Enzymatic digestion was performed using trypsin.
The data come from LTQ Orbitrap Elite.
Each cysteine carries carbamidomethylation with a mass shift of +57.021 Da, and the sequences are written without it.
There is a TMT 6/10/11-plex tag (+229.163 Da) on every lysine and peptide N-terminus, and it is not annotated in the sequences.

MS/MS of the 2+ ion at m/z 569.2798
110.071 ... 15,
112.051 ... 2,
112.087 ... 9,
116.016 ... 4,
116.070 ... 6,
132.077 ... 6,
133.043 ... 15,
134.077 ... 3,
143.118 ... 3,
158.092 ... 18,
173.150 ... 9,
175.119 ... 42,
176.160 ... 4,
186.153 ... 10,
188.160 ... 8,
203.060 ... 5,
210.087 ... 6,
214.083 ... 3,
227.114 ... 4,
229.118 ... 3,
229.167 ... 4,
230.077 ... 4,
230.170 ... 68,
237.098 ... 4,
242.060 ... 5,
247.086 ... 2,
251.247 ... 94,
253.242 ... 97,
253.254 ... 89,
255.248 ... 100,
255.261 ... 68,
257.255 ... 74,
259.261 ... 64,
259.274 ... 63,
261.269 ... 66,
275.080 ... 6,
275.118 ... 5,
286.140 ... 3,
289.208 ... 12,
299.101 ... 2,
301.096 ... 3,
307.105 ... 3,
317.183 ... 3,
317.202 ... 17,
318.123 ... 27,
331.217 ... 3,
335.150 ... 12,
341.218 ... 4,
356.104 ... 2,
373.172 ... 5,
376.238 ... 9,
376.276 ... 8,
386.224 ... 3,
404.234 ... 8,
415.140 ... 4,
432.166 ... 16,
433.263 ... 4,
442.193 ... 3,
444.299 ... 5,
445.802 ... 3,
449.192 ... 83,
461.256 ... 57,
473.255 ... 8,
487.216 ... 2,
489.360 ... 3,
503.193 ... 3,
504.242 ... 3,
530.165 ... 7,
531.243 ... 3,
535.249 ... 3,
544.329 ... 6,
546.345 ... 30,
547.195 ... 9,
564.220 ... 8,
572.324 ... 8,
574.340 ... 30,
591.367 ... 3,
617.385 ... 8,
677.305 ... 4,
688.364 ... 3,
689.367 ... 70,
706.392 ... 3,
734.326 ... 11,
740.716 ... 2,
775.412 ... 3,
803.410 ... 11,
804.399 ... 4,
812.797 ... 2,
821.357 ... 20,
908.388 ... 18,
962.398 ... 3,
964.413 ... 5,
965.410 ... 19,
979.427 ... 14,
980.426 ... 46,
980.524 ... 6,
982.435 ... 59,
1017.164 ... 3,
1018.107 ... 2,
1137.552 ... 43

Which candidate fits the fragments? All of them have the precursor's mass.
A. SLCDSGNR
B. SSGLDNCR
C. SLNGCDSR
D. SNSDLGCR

It is B, SSGLDNCR. How many b and y ions match? 3 for A, 13 for B, 4 for C and 5 for D.

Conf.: 99%
Explained peaks:
y1 +R: 175.12
y2 +C: 335.15
y3 +N: 449.19
y4 +D: 564.22
y5 +L: 677.31
y6 +G: 734.33
y7 +S: 821.36
b1 +S: 317.20
b2 +S: 404.23
b3 +G: 461.26
b4 +L: 574.34
b5 +D: 689.37
b6 +N: 803.41
y1-17: 158.09
y2-17: 318.12
y3-17: 432.17
y4-17: 547.20
b2-18: 386.22
a1: 289.21
a2: 376.24
a3: 433.26
a4: 546.35
a6: 775.41
prec: 1137.55
int(GLD): 286.14
int(SGLD): 373.17
int(LDNC): 503.19
Imm-R-17: 112.09
Imm-C(cam): 133.04
tag ion: 230.17